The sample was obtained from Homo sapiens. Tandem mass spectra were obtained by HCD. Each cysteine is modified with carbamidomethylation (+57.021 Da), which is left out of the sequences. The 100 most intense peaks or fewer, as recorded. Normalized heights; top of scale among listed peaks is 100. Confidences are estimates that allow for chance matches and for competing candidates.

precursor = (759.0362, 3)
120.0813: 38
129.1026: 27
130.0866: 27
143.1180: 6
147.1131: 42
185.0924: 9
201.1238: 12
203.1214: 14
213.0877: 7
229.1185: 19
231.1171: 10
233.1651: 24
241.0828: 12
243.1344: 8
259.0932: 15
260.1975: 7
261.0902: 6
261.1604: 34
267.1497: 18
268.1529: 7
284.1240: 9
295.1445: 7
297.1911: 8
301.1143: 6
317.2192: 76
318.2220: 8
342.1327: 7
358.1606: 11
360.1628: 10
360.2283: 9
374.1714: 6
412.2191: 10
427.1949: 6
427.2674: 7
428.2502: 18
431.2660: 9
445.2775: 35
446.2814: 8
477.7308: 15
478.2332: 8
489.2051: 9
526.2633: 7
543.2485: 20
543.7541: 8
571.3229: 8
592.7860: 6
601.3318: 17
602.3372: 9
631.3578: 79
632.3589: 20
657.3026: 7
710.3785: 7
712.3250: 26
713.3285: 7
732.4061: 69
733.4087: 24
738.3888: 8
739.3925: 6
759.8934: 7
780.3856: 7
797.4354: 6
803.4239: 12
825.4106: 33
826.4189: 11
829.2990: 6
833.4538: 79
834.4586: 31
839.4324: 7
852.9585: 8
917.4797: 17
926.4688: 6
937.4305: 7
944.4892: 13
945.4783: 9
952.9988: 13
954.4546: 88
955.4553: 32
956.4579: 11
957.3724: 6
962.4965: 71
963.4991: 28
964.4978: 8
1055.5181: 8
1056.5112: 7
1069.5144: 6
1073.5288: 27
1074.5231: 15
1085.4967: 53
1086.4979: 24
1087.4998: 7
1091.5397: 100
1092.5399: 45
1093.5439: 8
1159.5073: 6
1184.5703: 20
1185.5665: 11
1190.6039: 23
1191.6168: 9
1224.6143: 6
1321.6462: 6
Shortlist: {"DPAKNDALEMVEETTWQGLK": "firm"}
Molecular formula: C98H155N25O35S
Theoretical neutral mass: 2274.0838 Da
Precursor mass error: +1.3 ppm
Intensity explained: 80%
Neutral mass: 2274.087 Da
Ions assigned:
  147.1131 y1
  260.1975 y2
  317.2192 y3
  445.2775 y4
  631.3578 y5
  732.4061 y6
  833.4538 y7
  962.4965 y8
  1091.5397 y9
  1190.6039 y10
  1321.6462 y11
  213.0877 b2
  284.1240 b3
  412.2191 b4
  526.2633 b5
  712.3250 b7
  825.4106 b8
  954.4546 b9
  477.7308 b9^2+
  1085.4967 b10
  543.2485 b10^2+
  1184.5703 b11
  592.7860 b11^2+
  657.3026 b12^2+
  129.1026 y1-18
  130.0866 y1-17
  427.2674 y4-18
  428.2502 y4-17
  944.4892 y8-18
  945.4783 y8-17
  1073.5288 y9-18
  937.4305 b9-17
  185.0924 a2
  201.1238 int(VE-28)
  203.1214 int(MV-28)
  229.1185 int(VE)
  231.1171 int(MV)
  241.0828 int(EE-18)
  243.1344 int(LE)
  259.0932 int(EE)
  261.0902 int(EM)
  297.1911 int(PAK)
  301.1143 int(NDA)
  358.1606 int(VEE)
  489.2051 int(EMVE)
  318.2220 y3 isotope
  446.2814 y4 isotope
  478.2332 b9^2+ isotope
  543.7541 b10^2+ isotope
  632.3589 y5 isotope
  713.3285 b7 isotope
  733.4087 y6 isotope
  826.4189 b8 isotope
  834.4586 y7 isotope
  955.4553 b9 isotope
  956.4579 b9 2nd isotope
  963.4991 y8 isotope
  964.4978 y8 2nd isotope
  1074.5231 y9-18 isotope
  1086.4979 b10 isotope
  1087.4998 b10 2nd isotope
  1092.5399 y9 isotope
  1093.5439 y9 2nd isotope
  1185.5665 b11 isotope
  1191.6168 y10 isotope